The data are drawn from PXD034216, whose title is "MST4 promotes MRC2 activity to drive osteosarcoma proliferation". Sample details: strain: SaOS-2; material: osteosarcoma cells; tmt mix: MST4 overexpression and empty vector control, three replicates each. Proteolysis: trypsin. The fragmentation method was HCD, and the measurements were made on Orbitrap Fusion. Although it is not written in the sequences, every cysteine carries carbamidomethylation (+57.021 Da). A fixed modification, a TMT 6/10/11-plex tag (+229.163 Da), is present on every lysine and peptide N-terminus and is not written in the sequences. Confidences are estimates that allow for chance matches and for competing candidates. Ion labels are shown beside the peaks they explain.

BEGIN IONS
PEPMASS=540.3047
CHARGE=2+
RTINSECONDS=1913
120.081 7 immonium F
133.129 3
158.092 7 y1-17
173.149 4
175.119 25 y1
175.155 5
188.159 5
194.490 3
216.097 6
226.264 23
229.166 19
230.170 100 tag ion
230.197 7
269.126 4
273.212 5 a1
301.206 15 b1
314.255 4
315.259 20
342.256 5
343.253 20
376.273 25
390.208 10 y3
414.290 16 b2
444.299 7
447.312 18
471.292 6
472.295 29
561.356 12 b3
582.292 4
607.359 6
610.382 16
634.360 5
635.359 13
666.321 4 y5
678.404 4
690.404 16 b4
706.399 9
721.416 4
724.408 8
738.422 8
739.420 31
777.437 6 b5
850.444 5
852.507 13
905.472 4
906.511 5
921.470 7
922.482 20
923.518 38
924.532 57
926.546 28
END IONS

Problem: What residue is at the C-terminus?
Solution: R = arginine.

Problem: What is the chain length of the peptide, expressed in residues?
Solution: Residue count: 7.

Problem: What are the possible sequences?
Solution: ALFESQR
Confidence: 98%

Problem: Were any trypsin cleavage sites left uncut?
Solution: Zero missed sites.

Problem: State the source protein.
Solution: Protein Spindly (SPDL1, Q96EA4), residues 396 to 402.